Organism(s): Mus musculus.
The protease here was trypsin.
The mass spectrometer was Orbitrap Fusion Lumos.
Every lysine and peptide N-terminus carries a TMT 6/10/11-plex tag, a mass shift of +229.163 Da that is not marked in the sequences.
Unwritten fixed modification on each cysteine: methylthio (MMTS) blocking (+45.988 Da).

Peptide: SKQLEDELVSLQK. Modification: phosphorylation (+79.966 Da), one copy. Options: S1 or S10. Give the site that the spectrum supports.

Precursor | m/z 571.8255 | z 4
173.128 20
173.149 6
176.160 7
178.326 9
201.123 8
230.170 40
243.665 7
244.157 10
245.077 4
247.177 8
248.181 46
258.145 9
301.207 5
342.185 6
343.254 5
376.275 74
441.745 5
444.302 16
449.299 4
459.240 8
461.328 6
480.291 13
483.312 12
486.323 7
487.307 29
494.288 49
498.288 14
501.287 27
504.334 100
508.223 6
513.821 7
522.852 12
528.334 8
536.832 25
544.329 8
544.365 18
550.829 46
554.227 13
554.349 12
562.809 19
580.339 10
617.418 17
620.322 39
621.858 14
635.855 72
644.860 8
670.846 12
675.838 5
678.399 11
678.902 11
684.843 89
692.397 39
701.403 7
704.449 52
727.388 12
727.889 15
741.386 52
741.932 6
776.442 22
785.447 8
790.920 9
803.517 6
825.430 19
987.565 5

b7++ at 684.843, y4 at 704.449 and b8++ at 741.386 can be matched with the modification on S1, but not with it on S10. The site is S1, that is, S(ph)KQLEDELVSLQK.

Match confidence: confident, 99%
Assigned peaks: int SL-CO = 173.13; int SL = 201.12; intact tag = 230.17; y2-NH3++ = 244.16; int ED = 245.08; y1 = 376.28; b3++ = 441.75; b4-H3PO4++ = 449.30; y2-H2O = 486.32; y2-NH3 = 487.31; b4++ = 498.29; y2 = 504.33; b5-H3PO4++ = 513.82; b5++ = 562.81; y3 = 617.42; b6++ = 620.32; b7-H3PO4++ = 635.86; b7-H2O++ = 675.84; b7++ = 684.84; b8-H3PO4++ = 692.40; y4 = 704.45; b8++ = 741.39; b9-H3PO4++ = 741.93; b10-H3PO4++ = 785.45; b9++ = 790.92; y5 = 803.52; b10-H2O++ = 825.43